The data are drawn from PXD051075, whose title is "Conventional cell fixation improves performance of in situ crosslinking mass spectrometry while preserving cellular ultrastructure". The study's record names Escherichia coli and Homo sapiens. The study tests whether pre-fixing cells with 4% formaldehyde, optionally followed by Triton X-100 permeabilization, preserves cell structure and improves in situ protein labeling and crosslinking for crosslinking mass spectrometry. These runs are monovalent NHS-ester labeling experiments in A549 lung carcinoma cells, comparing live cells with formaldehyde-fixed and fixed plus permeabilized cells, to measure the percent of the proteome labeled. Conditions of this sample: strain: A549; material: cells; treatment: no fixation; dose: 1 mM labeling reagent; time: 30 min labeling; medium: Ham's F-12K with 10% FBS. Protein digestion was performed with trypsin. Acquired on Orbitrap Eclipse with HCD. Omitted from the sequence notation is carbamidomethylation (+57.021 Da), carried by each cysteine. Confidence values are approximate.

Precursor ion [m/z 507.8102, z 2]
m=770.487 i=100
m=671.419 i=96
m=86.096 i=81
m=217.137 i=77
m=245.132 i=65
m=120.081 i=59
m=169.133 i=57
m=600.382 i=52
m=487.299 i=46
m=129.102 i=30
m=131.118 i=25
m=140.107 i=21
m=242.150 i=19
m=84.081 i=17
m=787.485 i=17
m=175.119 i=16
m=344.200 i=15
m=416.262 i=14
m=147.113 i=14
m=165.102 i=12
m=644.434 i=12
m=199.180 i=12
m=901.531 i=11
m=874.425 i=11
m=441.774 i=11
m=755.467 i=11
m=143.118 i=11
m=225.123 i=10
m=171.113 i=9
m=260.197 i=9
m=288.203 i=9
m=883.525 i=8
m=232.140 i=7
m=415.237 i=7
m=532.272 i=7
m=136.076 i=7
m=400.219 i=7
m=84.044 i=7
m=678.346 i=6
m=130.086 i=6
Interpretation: LMVALAK[Propionyl]GR, probability 0.90
PTMs: propionylation on K7 | Chemical formula: C45H83N13O11S | Monoisotopic mass: 1013.6056 Da | Precursor mass error: +0.3 ppm | Explained intensity: 62% | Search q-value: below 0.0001 | Observed mass: 1013.606 Da | Order not fixed by the main ion series: none
Annotation: 770.487 is y7 | 671.419 is y6 | 86.096 is Imm-L/I | 217.137 is a2 | 245.132 is b2 | 600.382 is y5 | 487.299 is y4 | 242.150 is internal K[Propionyl]G | 175.119 is y1 | 344.200 is b3 | 416.262 is y3 | 901.531 is y8 | 143.118 is internal VA-CO | 171.113 is internal VA | 232.140 is y2 | 415.237 is b4